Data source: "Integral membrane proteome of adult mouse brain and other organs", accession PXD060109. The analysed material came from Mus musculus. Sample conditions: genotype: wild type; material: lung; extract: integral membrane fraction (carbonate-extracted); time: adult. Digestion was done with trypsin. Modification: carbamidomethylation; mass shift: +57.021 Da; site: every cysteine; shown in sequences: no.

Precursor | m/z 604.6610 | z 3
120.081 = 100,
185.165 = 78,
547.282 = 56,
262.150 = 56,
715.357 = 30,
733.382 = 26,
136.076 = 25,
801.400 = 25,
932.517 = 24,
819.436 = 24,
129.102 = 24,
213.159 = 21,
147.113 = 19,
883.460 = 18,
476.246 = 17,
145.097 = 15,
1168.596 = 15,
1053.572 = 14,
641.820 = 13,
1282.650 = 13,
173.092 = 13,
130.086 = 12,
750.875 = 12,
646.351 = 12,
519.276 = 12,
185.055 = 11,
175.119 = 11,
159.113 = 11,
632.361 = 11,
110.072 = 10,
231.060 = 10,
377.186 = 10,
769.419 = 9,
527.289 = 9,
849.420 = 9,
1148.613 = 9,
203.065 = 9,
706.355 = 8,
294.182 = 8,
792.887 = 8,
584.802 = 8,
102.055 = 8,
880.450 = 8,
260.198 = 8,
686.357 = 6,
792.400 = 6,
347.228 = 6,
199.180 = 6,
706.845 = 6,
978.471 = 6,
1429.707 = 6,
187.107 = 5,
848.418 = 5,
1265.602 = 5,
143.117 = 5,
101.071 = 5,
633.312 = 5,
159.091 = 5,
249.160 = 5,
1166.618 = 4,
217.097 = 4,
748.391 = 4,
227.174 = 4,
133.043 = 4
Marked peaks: y1 at 175.119 | y2 at 262.150 | y4 at 476.246 | y5 at 547.282 | y6 at 646.351 | y7 at 733.382 | y8 at 880.450 | b2 at 227.174 | b7 at 748.391 | b8 at 819.436 | b9 at 932.517 | b11 at 1166.618 | b11-H2O at 1148.613 | a2 at 199.180 | imm. E at 102.055 | imm. H at 110.072 | imm. F at 120.081
Best match: LLGPHETALFSVAVDSR, 0.99
PTMs: none
Elemental formula: C81H130N22O25
Calculated mass: 1810.9577 Da
Share of listed intensity explained: 40%
Bond coverage: 10 of 16
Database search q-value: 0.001
Observed mass: 1810.961 Da
Stretches of unproven order: G3-T7, V14-D15